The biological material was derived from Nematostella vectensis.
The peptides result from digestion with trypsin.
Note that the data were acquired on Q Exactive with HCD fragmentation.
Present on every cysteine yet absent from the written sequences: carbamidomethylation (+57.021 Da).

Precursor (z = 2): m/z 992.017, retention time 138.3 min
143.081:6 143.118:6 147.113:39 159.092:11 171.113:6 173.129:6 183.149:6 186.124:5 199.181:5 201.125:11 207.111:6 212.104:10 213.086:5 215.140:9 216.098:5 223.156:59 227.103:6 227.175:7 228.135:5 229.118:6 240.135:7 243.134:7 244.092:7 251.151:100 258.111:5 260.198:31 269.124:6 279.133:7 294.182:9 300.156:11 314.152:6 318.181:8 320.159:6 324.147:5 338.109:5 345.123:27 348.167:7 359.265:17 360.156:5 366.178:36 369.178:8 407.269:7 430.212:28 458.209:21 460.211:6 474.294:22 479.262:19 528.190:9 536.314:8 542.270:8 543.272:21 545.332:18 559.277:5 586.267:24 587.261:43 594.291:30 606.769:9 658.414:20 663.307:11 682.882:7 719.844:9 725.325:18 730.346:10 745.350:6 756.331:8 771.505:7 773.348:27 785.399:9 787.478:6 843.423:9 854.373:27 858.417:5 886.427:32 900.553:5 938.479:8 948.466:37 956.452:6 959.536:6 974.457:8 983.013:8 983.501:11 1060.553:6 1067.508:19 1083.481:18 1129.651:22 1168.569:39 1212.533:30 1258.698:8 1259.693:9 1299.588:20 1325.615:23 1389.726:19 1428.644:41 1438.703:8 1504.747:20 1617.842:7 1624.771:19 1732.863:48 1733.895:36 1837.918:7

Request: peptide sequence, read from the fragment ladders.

The neutral mass is 1982.019 Da for the 2+ precursor at m/z 992.017.

We read the y series from the C-terminus, starting from water plus a proton (19.018):
y1 147.113: +128.095 = K
y2 260.198: +113.085 = L/I
y3 359.265: +99.067 = V
y4 474.294: +115.029 = D
y5 545.332: +71.038 = A
y6 658.414: +113.082 = L/I
y7 771.505: +113.091 = L/I
y8 900.553: +129.048 = E
y10 1129.651: +229.098 = tentatively Q + T, order unknown
y11 1258.698: +129.047 = E
y12 1389.726: +131.028 = M
y13 1504.747: +115.021 = D
y14 1617.842: +113.095 = L/I
y15 1732.863: +115.021 = D
Beyond the last y ion, up to the whole peptide (MH+): 250.16 = an unresolved gap

Reading from the N-terminal end, the b series starts at a proton (1.007):
b2 251.151: +250.144 = tentatively H + L/I, order unknown
b3 366.178: +115.027 = D
b4 479.262: +113.084 = L/I
b5 594.291: +115.029 = D
b6 725.325: +131.034 = M
b7 854.373: +129.048 = E
b9 1083.481: +229.108 = tentatively Q + T, order unknown
b10 1212.533: +129.052 = E
b11 1325.615: +113.082 = L/I
b12 1438.703: +113.088 = L/I
b 1624.771: +186.068 = tentatively W, or A + D, or E + G, order unknown
Going from the last b ion to the whole peptide (MH+ minus water): 340.25 = an unresolved gap

So far the sequence reads [250.144 Da]DLDME[229.108 Da]ELLADVLK, with masses in place of the unread parts. L is written for L/I.

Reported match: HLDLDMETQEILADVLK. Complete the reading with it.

250.144 = HL (calculated 250.143)
229.108 = TQ (calculated 229.106)
Whole peptide: calculated 1982.003 Da, measured 1982.019.

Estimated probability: 99%
Interpreted peaks: 147.113: y(1) | 199.181: int(IL-CO) | 201.125: int(LD-CO) | 215.140: int(EI-CO) | 223.156: a(2) | 227.175: int(IL) | 229.118: int(LD) | 243.134: int(EI) | 251.151: b(2) | 258.111: int(QE) | 260.198: y(2) | 300.156: int(LAD) | 348.167: b(3)-H2O | 359.265: y(3) | 366.178: b(3) | 474.294: y(4) | 479.262: b(4) | 545.332: y(5) | 594.291: b(5) | 606.769: b(10)^2+ | 658.414: y(6) | 663.307: b(11)^2+ | 719.844: b(12)^2+ | 725.325: b(6) | 771.505: y(7) | 854.373: b(7) | 858.417: y(15)-NH3^2+ | 900.553: y(8) | 983.013: prec-H2O^2+ | 983.501: prec-NH3^2+ | 1083.481: b(9) | 1129.651: y(10) | 1212.533: b(10) | 1258.698: y(11) | 1259.693: y(11) isotope | 1325.615: b(11) | 1389.726: y(12) | 1438.703: b(12) | 1504.747: y(13) | 1617.842: y(14) | 1624.771: b(14) | 1732.863: y(15)